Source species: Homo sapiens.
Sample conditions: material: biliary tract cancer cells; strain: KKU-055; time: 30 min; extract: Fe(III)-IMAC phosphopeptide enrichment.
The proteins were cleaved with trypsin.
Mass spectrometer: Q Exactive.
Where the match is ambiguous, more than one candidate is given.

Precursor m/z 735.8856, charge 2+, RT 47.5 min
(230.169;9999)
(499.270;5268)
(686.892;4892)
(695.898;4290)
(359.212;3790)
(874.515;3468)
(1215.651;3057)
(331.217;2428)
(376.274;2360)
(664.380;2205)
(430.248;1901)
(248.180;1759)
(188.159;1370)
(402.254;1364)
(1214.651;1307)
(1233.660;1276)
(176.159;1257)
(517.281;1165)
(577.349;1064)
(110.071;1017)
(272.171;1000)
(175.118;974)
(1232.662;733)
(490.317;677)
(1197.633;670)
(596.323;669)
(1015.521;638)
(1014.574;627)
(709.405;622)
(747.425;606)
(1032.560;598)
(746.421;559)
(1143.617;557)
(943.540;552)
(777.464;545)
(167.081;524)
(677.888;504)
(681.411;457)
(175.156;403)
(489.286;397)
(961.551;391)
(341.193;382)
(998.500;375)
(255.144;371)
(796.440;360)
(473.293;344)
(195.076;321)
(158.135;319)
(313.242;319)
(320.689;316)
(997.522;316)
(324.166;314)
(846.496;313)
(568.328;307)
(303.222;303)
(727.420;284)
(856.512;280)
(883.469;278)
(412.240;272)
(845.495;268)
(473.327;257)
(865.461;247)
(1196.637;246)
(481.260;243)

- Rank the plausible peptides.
  [TMT6plex]-EAS[Phospho]PLSSNK[TMT6plex]
Match confidence: 99%

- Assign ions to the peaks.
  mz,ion
230.17,tag ion
499.27,b3-H3PO4
686.89,p-H3PO4^2
359.21,b1
874.52,y6
331.22,a1
376.27,y1
664.38,y4
430.25,b2
402.25,a2
577.35,y3
490.32,y2
596.32,b4-H3PO4
1014.57,y8-H3PO4
709.41,b5-H3PO4
943.54,y7-H3PO4
777.46,y5
796.44,b6-H3PO4
473.29,y2-NH3
856.51,y6-H2O
883.47,b7-H3PO4
412.24,b2-H2O